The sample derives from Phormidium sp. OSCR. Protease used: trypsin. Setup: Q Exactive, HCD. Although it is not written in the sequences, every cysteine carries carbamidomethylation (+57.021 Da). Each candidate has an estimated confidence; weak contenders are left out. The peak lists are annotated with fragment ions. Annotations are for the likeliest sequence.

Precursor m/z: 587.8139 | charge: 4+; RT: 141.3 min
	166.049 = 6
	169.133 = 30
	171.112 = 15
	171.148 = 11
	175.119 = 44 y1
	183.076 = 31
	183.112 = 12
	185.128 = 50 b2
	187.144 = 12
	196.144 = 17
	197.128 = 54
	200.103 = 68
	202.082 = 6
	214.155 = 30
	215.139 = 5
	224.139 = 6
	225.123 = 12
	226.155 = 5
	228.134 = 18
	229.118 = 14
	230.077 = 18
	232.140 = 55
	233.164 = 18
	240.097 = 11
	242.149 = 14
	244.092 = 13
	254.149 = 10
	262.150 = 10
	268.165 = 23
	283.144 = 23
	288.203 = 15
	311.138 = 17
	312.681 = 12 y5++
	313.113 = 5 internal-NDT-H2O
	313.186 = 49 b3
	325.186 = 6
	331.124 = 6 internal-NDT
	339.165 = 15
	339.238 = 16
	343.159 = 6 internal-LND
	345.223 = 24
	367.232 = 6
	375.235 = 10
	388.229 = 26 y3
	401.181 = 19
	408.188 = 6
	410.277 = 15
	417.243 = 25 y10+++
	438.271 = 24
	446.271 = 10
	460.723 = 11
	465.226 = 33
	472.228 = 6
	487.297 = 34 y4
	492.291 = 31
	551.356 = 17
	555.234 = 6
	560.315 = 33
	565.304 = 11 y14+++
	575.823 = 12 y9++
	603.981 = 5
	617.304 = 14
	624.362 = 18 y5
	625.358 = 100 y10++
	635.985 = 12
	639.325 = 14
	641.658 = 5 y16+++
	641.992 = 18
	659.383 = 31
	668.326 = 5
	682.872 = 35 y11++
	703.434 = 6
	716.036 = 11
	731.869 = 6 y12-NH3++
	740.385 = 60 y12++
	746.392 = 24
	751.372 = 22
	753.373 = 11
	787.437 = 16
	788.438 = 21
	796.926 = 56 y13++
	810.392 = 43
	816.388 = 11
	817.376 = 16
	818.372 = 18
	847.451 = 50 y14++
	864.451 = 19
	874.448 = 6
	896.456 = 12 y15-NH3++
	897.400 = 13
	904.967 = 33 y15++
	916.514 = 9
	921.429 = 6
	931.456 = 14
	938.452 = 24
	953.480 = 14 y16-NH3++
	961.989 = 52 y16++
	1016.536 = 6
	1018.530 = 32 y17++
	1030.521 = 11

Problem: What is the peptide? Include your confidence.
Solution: IAQLNDTIDDVREQLHVVNR [99%]

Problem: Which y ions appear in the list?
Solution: y1, y3, y4, y5, y9, y10, y11, y12, y13, y14, y15, y16 and y17.

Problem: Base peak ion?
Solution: m/z 625.358 is y10++: the last 10 residues (VREQLHVVNR), charge 2+.

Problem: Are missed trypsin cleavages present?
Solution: Yes, 1: after R12.